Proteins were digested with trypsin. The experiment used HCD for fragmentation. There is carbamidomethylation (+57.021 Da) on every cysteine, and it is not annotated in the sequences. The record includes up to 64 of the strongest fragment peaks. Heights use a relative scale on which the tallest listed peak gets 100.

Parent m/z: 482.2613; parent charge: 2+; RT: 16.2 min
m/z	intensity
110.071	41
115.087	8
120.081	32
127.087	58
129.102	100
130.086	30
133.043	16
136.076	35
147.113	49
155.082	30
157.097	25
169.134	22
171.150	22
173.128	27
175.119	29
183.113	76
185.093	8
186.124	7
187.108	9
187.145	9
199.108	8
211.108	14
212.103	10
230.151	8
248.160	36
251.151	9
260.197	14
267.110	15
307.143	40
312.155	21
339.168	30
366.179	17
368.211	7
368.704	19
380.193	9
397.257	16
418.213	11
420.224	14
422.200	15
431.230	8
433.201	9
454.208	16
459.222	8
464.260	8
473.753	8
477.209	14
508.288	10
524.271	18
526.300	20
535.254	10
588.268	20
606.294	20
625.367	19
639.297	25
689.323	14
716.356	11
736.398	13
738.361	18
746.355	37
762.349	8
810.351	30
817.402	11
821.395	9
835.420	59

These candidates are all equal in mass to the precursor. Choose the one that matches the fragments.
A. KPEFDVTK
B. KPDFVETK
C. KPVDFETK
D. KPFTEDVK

C; KPVDFETK. b and y ions with a match: 7 for A, 7 for B, 9 for C and 5 for D.

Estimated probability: 99%
Assigned peaks:
m/z 120.08: F immonium
m/z 129.10: y1-H2O
m/z 130.09: y1-NH3
m/z 147.11: y1
m/z 230.15: y2-H2O
m/z 248.16: y2
m/z 312.16: int PVD
m/z 418.21: y7++
m/z 459.22: int PVDF
m/z 524.27: y4
m/z 588.27: int PVDFE
m/z 639.30: y5
m/z 716.36: b6
m/z 738.36: y6
m/z 817.40: b7
m/z 835.42: y7